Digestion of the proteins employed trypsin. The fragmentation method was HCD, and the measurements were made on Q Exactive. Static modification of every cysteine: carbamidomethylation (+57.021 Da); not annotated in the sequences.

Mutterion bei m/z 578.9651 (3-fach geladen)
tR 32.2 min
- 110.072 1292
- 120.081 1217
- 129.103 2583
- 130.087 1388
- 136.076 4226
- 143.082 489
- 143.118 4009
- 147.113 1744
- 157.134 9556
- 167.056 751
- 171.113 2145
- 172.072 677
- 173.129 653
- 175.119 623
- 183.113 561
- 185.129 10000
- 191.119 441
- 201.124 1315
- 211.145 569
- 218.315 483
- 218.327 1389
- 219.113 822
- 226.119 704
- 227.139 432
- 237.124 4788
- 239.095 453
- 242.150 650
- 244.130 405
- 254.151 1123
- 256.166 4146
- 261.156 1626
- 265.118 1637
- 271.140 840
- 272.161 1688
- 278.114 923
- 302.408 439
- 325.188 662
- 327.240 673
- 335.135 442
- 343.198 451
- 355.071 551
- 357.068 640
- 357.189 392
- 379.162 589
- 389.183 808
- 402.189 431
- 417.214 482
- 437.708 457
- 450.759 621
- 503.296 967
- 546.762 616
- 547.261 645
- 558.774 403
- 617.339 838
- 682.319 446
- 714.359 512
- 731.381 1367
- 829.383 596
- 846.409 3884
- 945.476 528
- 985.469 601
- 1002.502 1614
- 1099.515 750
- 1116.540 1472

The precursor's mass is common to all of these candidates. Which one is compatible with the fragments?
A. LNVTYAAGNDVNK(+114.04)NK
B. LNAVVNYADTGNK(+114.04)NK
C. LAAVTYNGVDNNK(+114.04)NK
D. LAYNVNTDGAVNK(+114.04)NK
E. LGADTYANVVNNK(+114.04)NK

Option C: LAAVTYNGVDNNK(+114.04)NK.

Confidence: high, 99%
Peaks accounted for: y1 (147.113), y2 (261.156), y3 (503.296), y4 (617.339), y5 (731.381), y6 (846.409), y7 (945.476), y8 (1002.502), y9 (1116.540), y9^2 (558.774), b2 (185.129), b3 (256.166), y1-H2O (129.103), y1-NH3 (130.087), y2-NH3 (244.130), y5-NH3 (714.359), y6-NH3 (829.383), y8-NH3 (985.469), y9-NH3 (1099.515), y11-NH3^2 (682.319), a2 (157.134), int(AA) (143.082), int(AV-CO) (143.118), int(AV) (171.113), int(NG) (172.072), int(VT-CO) (173.129), int(VT-H2O) (183.113), int(VT) (201.124), int(TY-CO) (237.124), int(AAV) (242.150), int(AVT-H2O) (254.151), int(TY) (265.118), int(NGV) (271.140), int(AVT) (272.161), int(YN) (278.114), int(YNG) (335.135), int(AAVT) (343.198), int(NK(+114.04)) (357.189), int(TYN) (379.162), immonium Y (136.076)